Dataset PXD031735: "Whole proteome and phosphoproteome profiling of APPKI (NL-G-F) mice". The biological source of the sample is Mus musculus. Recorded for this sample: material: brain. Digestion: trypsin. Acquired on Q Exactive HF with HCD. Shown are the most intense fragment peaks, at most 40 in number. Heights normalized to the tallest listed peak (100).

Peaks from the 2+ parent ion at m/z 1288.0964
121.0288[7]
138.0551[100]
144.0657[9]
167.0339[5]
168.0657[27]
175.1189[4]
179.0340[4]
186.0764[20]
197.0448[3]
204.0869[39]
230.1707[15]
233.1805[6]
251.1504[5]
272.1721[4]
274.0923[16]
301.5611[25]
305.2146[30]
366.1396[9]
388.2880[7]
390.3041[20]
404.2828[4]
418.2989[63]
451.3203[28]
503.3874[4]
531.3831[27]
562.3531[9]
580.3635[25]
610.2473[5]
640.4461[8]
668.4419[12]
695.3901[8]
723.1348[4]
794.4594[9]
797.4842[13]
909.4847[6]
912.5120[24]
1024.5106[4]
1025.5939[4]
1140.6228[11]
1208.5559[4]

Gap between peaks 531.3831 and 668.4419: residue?
Observed difference: 137.0588. Matching residue: histidine (H). Residue mass: 137.0589.

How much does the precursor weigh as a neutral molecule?
Using (m/z − 1.00728) × 2, the mass is 2574.178 Da.

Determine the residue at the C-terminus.
Lysine, K.

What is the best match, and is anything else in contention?
(+304.21)-LLHEDLDES(+79.97)DDDVDEK(+304.21)
Estimated confidence: 0.90

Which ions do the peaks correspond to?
{"418.2989": "b1", "305.2146": "tag ion", "451.3203": "y1", "531.3831": "b2", "580.3635": "y2", "912.5120": "b5", "390.3041": "a1", "797.4842": "b4", "668.4419": "b3", "1140.6228": "b7", "794.4594": "y4", "562.3531": "y2-H2O", "695.3901": "y3", "640.4461": "a3", "909.4847": "y5", "251.1504": "internal LH", "1025.5939": "b6", "503.3874": "a2", "1208.5559": "y8-H3PO4", "1024.5106": "y6"}

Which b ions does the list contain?
b1, b2, b3, b4, b5, b6 and b7.